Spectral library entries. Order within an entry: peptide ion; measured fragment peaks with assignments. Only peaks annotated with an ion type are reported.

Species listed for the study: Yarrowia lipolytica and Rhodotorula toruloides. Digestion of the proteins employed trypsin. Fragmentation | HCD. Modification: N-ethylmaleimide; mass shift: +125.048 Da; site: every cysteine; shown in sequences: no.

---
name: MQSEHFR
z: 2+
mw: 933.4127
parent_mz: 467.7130
mz: [110.070,120.080,175.118,243.079,260.107,322.187,393.189,393.681,459.249,588.293,658.301,675.325,786.357,803.385]
intensity: [11,3,21,12,13,10,21,21,18,11,6,100,9,19]
label: ["imm. H","imm. F","y1","b2-NH3","b2","y2","y6-H2O++","y6-NH3++","y3","y4","y5-NH3","y5","y6-NH3","y6"]
Conf.: confident

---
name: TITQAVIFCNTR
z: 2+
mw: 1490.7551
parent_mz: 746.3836
mz: [120.081,175.119,187.144,200.103,212.103,215.139,230.113,276.166,283.141,298.177,299.172,301.151,316.187,390.209,400.219,414.233,426.235,444.244,487.287,497.272,498.261,515.283,579.791,586.359,588.796,596.341,614.351,618.267,630.315,630.808,639.319,709.420,737.378,748.309,765.335,861.389,878.419,977.487,1048.524,1159.554,1176.581,1260.601,1277.628]
intensity: [2,4,59,4,3,26,25,2,3,4,3,20,8,5,11,2,5,4,3,11,3,15,6,2,2,9,6,20,2,3,7,3,8,2,66,2,100,79,87,5,27,3,58]
label: ["imm. F","y1","a2","internal QA","internal TQ-H2O","b2","internal TQ","y2","internal TQA-H2O","b3-H2O","internal QAV","internal TQA","b3","y3","internal TQAV","internal ITQA","b4-H2O","b4","a5","b5-H2O","b5-NH3","b5","y9-H2O++","a6","y9++","b6-H2O","b6","y4","y10-H2O++","y10-NH3++","y10++","b7-H2O","precursor-H2O++","y5-NH3","y5","y6-NH3","y6","y7","y8","y9-NH3","y9","y10-NH3","y10"]
Conf.: confident